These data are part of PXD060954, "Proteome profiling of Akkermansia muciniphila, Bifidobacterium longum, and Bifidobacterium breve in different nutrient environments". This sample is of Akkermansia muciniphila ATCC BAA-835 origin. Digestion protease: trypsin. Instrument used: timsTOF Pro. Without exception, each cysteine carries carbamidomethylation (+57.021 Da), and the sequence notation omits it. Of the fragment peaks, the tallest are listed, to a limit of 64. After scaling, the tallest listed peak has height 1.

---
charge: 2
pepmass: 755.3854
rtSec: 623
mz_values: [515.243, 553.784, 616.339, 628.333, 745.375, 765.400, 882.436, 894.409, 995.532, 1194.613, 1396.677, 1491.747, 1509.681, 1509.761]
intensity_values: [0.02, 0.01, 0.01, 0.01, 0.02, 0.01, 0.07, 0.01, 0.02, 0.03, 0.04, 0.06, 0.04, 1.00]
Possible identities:
  LSDAQIHEQEAIR (confidence 99%)
Error: -1.4 ppm
Explained intensity: 92%
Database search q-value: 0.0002
Source protein: Glycosyltransferase RgtA/B/C/D-like domain-containing protein (Amuc_0313, B2UMU9)
Residues: 78-90
Species: Akkermansia muciniphila
Measured neutral mass: 1508.756 Da
Peptide ends: one end was not made by the enzyme
Peak labels: 616.339 y5 | 745.375 y6 | 882.436 y7 | 995.532 y8 | 1194.613 y10 | 1396.677 y12 | 515.243 b5 | 628.333 b6 | 765.400 b7 | 553.784 y9-17(2+) | 1509.761 precursor